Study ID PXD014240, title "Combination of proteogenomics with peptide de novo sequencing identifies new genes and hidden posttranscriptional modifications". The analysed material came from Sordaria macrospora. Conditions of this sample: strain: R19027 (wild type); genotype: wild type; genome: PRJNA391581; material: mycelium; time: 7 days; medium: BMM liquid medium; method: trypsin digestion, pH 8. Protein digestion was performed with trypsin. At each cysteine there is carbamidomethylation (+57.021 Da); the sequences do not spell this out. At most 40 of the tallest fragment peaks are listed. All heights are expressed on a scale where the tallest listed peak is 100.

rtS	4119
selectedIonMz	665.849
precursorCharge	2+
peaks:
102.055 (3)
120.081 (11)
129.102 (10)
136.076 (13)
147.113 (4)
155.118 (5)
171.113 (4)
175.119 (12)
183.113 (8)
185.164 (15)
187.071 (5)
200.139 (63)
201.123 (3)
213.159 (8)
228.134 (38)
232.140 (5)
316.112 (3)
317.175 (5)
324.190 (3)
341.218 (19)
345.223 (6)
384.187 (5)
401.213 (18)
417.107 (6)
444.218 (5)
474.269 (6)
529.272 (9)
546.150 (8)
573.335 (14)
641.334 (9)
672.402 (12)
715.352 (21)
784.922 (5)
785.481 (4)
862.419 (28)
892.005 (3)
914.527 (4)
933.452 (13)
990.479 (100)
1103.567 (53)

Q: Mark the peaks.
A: y1 at 175.119 | y3 at 401.213 | y4 at 529.272 | y5 at 715.352 | y6 at 862.419 | y7 at 933.452 | y8 at 990.479 | y9 at 1103.567 | b2 at 228.134 | b3 at 341.218 | y3-NH3 at 384.187 | b3-NH3 at 324.190 | a2 at 200.139 | IG internal at 171.113 | Imm-E at 102.055 | Imm-F at 120.081

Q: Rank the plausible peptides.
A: {"NLIGAFWQPER": "99%"}